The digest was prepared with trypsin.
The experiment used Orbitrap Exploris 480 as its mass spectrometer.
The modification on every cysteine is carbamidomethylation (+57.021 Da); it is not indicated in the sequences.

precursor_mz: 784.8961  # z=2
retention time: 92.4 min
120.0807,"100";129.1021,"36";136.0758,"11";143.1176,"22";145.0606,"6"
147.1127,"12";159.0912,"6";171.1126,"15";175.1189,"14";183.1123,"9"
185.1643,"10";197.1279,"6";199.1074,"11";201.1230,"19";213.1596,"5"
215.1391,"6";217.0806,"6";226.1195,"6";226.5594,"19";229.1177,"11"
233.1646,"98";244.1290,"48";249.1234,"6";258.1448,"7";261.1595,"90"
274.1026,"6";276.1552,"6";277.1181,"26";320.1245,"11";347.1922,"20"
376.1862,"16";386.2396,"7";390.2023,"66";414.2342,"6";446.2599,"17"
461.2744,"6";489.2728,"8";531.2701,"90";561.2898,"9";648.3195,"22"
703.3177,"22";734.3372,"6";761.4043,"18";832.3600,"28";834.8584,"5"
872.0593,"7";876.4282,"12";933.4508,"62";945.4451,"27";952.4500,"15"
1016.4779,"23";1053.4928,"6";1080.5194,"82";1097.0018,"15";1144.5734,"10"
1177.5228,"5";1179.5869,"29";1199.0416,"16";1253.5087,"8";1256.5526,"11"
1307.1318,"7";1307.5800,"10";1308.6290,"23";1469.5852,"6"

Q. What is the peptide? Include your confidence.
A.
- LFEVFGDISDVAEK	0.99

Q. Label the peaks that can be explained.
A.
120.0807	Imm-F
233.1646	a2
261.1595	b2
1080.5194	y10
390.2023	b3
933.4508	y9
129.1021	y1-H2O
1179.5869	y11
277.1181	internal FE
1308.6290	y12
648.3195	y6
143.1176	internal VA-CO
347.1922	y3
201.1230	internal IS
761.4043	y7
446.2599	y4
376.1862	internal FEV
171.1126	internal VA
876.4282	y8
147.1127	y1
320.1245	internal FGD
229.1177	internal EV
561.2898	y5
183.1123	internal IS-H2O
489.2728	b4
258.1448	y2-H2O
249.1234	internal FE-CO
461.2744	a4
276.1552	y2

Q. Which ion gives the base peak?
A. Ion: Imm-F. m/z: 120.0807. Corresponds to the immonium ion of phenylalanine.

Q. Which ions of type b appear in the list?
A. b2, b3 and b4.

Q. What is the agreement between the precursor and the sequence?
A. The m/z calculates to 784.8958, so the error is +0.4 ppm.

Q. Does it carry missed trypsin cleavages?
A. The peptide contains none.